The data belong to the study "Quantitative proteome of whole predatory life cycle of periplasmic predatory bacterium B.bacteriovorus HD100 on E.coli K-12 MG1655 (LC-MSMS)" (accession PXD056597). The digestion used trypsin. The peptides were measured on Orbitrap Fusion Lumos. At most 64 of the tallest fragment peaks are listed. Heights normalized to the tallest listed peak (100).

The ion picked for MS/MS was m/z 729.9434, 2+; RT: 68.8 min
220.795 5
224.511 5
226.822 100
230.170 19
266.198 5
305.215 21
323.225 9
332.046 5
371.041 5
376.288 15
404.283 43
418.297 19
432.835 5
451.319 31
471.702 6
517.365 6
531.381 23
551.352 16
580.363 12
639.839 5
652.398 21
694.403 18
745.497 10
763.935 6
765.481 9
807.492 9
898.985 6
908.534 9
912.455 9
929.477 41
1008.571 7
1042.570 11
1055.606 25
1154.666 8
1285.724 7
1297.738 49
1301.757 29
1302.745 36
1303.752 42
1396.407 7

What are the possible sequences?
1) (+304.21)-VFTLNEK(+304.21), probability 99%

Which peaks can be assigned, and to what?
451.319 = y_1, 580.363 = y_2, 694.403 = y_3, 807.492 = y_4, 908.534 = y_5, 1055.606 = y_6, 404.283 = b_1, 551.352 = b_2, 652.398 = b_3, 765.481 = b_4, 1008.571 = b_6, 376.288 = a_1, 305.215 = tag ion

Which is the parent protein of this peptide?
Putative helicase/SNF2 family domain protein (Bd1666, Q6MMG5), residues 469 to 475.

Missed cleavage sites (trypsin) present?
No, none.

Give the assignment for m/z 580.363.
m/z 580.363: y_2, the last 2 residues (EK), charge 1+.

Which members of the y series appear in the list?
y1, y2, y3, y4, y5 and y6.